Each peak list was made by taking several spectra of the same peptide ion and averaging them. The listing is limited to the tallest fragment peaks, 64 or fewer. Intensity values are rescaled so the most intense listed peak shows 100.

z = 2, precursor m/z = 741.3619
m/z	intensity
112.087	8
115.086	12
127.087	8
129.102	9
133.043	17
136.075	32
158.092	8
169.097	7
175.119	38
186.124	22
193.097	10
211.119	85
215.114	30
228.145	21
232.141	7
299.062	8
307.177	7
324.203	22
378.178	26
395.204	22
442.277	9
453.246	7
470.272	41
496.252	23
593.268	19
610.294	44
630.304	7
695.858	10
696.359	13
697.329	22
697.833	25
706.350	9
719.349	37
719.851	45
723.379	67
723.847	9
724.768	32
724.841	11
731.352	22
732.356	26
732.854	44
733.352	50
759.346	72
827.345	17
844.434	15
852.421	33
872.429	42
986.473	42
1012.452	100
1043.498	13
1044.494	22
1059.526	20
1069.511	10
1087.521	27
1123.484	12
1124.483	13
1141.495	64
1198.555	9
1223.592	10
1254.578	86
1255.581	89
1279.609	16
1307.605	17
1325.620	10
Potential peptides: {"ARLEC(+57.02)EINTYRG": "very strong"}
PTMs: carbamidomethylation on C5 | Formula: C61H100N20O21S | Theoretical neutral mass: 1480.7093 Da | Explained intensity: 77% | Cleavages seen: 9 of 11
Peak annotations: y2+ = 232.14; y3+ = 395.20; y4+ = 496.25; y5+ = 610.29; y6+ = 723.38; y7+ = 852.42; y8+ = 1012.45; y9+ = 1141.50; y10+ = 1254.58; b2+ = 228.15; b4+ = 470.27; b5+ = 630.30; b6+ = 759.35; b7+ = 872.43; b8+ = 986.47; b9+ = 1087.52; y2-NH3+ = 215.11; y3-NH3+ = 378.18; y5-NH3+ = 593.27; y6-NH3+ = 706.35; y9-H2O+ = 1123.48; y11-NH3++ = 697.33; b2-NH3+ = 211.12; b3-NH3+ = 324.20; b4-NH3+ = 453.25; b9-H2O+ = 1069.51; a4+ = 442.28; a6+ = 731.35; a7+ = 844.43; a9+ = 1059.53; prec-H2O++ = 732.36; prec-NH3++ = 732.85; imm R-NH3 = 112.09; imm C(cam) = 133.04; imm Y = 136.08; y11-NH3++ iso1 = 697.83; prec-NH3++ iso1 = 733.35; y9-H2O+ iso1 = 1124.48; y10+ iso1 = 1255.58

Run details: The biological source of the sample is Homo sapiens. Spectra were acquired by HCD fragmentation.